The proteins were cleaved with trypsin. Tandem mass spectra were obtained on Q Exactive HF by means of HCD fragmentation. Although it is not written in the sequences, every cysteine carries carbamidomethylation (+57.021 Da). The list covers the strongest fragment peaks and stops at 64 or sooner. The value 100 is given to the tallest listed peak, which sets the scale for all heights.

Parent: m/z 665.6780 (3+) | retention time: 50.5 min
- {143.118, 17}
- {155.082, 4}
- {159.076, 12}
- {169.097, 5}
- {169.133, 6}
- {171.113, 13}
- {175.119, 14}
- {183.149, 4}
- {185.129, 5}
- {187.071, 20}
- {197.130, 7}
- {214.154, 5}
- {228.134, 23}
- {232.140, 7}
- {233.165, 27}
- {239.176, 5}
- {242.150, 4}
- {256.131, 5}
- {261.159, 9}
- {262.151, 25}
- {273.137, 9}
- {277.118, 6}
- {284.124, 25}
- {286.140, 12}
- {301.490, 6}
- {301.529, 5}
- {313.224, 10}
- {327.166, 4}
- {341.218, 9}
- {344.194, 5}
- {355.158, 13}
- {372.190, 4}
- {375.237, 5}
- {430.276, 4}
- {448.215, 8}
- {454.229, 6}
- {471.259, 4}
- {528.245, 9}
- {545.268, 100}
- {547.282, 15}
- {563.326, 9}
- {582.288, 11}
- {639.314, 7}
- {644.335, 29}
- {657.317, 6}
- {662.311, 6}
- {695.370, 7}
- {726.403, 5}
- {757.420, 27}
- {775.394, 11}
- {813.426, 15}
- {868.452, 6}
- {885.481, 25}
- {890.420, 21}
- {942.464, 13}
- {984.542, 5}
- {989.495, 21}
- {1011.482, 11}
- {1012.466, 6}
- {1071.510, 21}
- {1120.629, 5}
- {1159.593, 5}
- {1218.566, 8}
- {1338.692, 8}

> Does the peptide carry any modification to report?
None.

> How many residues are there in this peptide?
Number of residues: 21.

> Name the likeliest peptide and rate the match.
DAVGGSGLPADAVQLVPGESR (0.99)

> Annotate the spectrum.
143.12 → int. AV-CO
155.08 → int. PG
159.08 → a2
169.10 → int. PA
169.13 → int. VP-CO
171.11 → int. AV
175.12 → y1
187.07 → b2
197.13 → int. VP
214.15 → int. QL-CO
228.13 → int. VQ
242.15 → int. QL
262.15 → y2
273.14 → y5^2
284.12 → int. PAD
286.14 → b3
341.22 → int. VQL
355.16 → int. PADA
448.22 → y4
454.23 → int. PADAV
528.25 → y5-NH3
545.27 → y5
582.29 → int. PADAVQ
639.31 → b8-H2O
644.34 → y6
657.32 → b8
726.40 → y14^2
757.42 → y7
868.45 → y8-NH3
885.48 → y8
984.54 → y9
1011.48 → b12
1338.69 → y13

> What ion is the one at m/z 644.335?
m/z 644.335 is assigned as y6, that is, the last 6 residues (VPGESR), charge 1+.

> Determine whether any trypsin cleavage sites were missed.
Missed cleavages: none.

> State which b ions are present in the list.
b2, b3, b8 and b12.